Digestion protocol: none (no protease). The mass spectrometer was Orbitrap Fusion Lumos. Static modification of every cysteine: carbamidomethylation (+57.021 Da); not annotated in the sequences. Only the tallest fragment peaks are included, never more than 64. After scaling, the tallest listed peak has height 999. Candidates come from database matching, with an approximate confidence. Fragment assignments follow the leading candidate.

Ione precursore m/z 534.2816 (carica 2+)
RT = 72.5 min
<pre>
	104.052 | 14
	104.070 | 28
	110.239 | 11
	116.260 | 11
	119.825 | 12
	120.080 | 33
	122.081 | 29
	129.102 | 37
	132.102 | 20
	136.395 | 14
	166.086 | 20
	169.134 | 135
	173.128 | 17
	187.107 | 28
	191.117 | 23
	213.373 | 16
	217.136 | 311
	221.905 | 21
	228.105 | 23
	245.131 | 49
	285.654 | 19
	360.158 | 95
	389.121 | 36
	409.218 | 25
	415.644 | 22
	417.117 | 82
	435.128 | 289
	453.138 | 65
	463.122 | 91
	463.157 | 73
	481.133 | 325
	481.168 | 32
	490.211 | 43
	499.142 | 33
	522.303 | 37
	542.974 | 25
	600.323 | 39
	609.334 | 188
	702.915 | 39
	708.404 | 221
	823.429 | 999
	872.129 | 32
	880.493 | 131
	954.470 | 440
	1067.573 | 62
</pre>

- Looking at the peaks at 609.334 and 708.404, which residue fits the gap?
  A gap of 99.070 fits valine (V), residue mass 99.068.

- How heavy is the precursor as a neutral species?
  Mass (neutral) 1066.549 Da, computed as (m/z − 1.00728) × 2.

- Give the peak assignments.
  104.052 M immonium | 120.080 F immonium | 166.086 y1+ | 187.107 int. VS | 217.136 a2+ | 245.131 b2+ | 360.158 b3+ | 409.218 y3+ | 522.303 y4+ | 609.334 y5+ | 708.404 y6+ | 823.429 y7+ | 954.470 y8+

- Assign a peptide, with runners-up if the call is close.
  1. IMDVSLRSF (almost certain)

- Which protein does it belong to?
  Serine-protein kinase ATM (ATM, Q13315), residues 1483 to 1491.

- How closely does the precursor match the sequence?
  Calculated m/z 534.2813 implies an error of +0.5 ppm.